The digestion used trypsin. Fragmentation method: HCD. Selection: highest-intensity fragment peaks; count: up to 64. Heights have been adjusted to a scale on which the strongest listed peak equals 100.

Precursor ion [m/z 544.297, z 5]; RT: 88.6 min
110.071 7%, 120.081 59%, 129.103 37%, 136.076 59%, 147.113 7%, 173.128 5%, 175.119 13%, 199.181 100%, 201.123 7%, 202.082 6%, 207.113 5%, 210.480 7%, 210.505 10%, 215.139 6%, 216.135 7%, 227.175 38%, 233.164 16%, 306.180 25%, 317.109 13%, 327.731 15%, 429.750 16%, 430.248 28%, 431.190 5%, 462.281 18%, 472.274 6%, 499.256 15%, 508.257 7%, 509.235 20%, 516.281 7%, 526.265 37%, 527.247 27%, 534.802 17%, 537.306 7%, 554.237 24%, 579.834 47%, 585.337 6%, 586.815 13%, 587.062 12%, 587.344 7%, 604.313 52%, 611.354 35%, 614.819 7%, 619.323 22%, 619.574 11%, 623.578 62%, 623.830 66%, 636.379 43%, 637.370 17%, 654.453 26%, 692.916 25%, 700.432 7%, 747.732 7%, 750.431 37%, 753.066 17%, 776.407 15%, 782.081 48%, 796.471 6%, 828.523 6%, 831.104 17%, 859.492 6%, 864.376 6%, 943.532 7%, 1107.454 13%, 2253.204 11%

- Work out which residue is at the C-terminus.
  Arginine (R)

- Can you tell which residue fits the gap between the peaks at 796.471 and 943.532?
  A residue mass of 147.068, that of phenylalanine (F), matches the observed gap of 147.061.

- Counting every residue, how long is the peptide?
  23 residues in total.

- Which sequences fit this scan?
  ILFSSREEQQDILSKFGKPELPR [0.99]

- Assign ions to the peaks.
  y1 at 175.12, y5 at 611.35, y5++ at 306.18, y7 at 796.47, y8 at 943.53, y8++ at 472.27, y10++ at 579.83, y11++ at 636.38, y12++ at 692.92, y12+++ at 462.28, y13++ at 750.43, y19+++ at 753.07, y20+++ at 782.08, y21+++ at 831.10, b2 at 227.18, a2 at 199.18, int(LS-CO) at 173.13, int(LS) at 201.12, int(SK) at 216.14, int(FGKP) at 430.25, imm(F) at 120.08

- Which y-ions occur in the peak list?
  y1, y5, y7, y8, y10, y11, y12, y13, y19, y20 and y21.

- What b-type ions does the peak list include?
  b2.